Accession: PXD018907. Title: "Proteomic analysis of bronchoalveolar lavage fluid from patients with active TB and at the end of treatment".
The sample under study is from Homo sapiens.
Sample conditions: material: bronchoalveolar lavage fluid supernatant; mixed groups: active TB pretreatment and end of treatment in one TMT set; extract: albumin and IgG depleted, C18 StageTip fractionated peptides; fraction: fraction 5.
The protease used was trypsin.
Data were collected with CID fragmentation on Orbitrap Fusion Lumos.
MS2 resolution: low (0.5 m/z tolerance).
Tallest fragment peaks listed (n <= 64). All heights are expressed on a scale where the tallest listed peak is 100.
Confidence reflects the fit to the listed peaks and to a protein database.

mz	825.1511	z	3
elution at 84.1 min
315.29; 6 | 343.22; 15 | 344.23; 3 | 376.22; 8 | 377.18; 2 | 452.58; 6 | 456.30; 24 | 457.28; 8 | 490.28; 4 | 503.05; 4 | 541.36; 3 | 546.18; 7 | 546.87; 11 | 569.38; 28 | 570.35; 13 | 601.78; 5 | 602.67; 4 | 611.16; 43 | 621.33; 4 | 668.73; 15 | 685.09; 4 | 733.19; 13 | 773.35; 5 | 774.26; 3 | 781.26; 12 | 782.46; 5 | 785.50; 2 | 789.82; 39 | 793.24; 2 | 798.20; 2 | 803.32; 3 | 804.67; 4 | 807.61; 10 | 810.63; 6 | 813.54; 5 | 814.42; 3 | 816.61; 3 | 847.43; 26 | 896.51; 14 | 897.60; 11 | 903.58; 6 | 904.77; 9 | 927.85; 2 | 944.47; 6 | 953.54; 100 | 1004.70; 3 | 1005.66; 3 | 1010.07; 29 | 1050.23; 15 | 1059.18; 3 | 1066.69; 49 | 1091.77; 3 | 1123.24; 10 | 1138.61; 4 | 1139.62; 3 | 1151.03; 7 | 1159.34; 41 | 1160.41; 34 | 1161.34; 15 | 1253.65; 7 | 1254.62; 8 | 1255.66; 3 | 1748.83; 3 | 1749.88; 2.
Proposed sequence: [TMT6plex]-ILLPDDIEDESTGLK[TMT6plex]K[TMT6plex]
Confidence: confident
Calculated mass: 2472.4296 Da | Precursor mass error: +0.8 ppm | Matched intensity: 40% | Protein: Leukocyte elastase inhibitor (SERPINB1, P30740) | Species: Homo sapiens | Measured neutral mass: 2472.431 Da | Cleavage: one end was not made by the enzyme
Annotated peaks: 376.22 [y1], 903.58 [y4], 1004.70 [y5], 503.05 [y5++], 1091.77 [y6], 611.16 [y7++], 668.73 [y8++], 733.19 [y9++], 789.82 [y10++], 847.43 [y11++], 904.77 [y12++], 343.22 [b1], 456.30 [b2], 569.38 [b3], 896.51 [b6], 1138.61 [b8], 1253.65 [b9], 315.29 [a1], 541.36 [a3], 377.18 [y1 isotope], 457.28 [b2 isotope], 570.35 [b3 isotope], 1139.62 [b8 isotope]